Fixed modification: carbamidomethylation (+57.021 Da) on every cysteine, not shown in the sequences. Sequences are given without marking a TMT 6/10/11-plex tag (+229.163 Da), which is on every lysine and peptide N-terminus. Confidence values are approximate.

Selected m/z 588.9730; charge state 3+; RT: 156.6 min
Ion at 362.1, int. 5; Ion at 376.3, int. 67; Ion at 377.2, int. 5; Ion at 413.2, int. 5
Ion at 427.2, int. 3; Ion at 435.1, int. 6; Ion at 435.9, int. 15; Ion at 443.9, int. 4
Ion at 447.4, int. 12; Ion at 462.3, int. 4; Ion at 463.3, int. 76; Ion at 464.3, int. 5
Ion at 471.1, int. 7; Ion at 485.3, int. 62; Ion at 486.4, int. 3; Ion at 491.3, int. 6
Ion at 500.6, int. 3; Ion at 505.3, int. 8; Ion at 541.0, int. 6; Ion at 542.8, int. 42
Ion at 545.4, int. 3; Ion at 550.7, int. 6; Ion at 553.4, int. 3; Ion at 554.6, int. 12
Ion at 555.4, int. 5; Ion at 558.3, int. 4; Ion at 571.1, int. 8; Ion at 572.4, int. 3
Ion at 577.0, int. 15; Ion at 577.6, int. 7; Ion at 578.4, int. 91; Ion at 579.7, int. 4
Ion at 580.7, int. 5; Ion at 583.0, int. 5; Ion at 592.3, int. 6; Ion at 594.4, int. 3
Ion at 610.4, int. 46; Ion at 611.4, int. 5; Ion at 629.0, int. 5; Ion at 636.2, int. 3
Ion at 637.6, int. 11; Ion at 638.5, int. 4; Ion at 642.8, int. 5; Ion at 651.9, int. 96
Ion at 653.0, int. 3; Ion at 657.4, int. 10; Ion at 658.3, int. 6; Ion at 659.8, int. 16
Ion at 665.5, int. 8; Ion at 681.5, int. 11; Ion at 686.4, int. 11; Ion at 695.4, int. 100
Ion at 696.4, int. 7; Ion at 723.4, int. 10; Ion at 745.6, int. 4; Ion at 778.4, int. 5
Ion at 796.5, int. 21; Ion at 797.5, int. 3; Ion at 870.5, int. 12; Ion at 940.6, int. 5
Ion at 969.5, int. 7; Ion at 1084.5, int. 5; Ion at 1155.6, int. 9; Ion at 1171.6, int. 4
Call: SAMGM(ox)FVDAFSK
Est. probability: 65%
Other candidates: SAM(ox)GMFVDAFSK - 35%
Localization is not certain.
Protein: Exocyst complex component 8 (EXOC8, Q8IYI6); Location: 495-506; Species: Homo sapiens; Measured neutral mass: 1763.897 Da
Assignments under the best match: y1 = 376.3, y1+i = 377.2, b6(2+) = 435.9, y2 = 463.3, y2+i = 464.3, b7(2+) = 485.3, a3 = 491.3, b8(2+) = 542.8, b4-18 = 558.3, b9(2+) = 578.4, y3 = 610.4, y3+i = 611.4, b10(2+) = 651.9, y4 = 681.5, b11-18(2+) = 686.4, b11(2+) = 695.4, b5 = 723.4, y5 = 796.5, y5+i = 797.5, b6 = 870.5, b7 = 969.5, b8 = 1084.5, b9 = 1155.6, y8-18 = 1171.6

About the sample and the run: Sample: Homo sapiens. Sample conditions: run type: fraction series; strain: Jurkat; material: cells; health: T-cell acute lymphoblastic leukemia cell line; time: 4 hours; tmt channels: vehicle (DMSO) x3, ALV1 1 µM, ALV2 1 µM; fraction: 15. The digest was prepared with trypsin. Instrument: Orbitrap Fusion Lumos, CID. MS2 resolution: low (0.5 m/z tolerance).